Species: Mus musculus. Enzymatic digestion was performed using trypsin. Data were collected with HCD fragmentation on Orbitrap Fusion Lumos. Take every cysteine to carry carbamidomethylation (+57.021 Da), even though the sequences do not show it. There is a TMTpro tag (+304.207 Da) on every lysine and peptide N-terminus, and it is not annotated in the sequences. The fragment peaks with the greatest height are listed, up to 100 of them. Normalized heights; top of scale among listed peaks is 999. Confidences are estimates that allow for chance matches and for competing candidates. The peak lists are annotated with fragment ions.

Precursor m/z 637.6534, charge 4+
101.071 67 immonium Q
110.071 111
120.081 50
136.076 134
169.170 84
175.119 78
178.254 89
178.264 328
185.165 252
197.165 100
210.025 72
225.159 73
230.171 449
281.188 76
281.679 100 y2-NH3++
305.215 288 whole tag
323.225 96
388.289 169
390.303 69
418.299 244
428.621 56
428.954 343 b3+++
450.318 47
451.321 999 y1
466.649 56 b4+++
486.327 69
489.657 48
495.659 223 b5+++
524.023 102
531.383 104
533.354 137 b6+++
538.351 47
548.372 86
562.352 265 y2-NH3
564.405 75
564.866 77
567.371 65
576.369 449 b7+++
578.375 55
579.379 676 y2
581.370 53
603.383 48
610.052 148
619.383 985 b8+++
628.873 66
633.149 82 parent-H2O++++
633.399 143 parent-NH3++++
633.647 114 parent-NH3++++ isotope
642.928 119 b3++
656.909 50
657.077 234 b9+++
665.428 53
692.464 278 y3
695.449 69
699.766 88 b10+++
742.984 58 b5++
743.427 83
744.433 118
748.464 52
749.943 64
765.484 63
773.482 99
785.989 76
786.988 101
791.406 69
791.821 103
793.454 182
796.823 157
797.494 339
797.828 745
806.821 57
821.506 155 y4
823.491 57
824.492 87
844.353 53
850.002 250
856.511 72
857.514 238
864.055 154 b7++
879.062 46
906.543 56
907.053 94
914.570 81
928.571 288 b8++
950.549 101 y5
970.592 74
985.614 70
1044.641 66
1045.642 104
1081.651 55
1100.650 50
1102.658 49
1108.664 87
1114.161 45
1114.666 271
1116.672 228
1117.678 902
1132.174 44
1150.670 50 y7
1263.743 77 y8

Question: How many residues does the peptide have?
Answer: Length: 11 residues.

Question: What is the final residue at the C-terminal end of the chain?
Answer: Lysine [K].

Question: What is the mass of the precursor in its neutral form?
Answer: The neutral mass is 2546.584 Da, from (m/z − 1.00728) × 4.

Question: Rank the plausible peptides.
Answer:
  KKDLSLEEIQK - 99%

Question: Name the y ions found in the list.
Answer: y1, y2, y3, y4, y5, y7 and y8.

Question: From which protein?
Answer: Stathmin (Stmn1, P54227), residues 42 to 52; it is shared, with other genes numbering 1.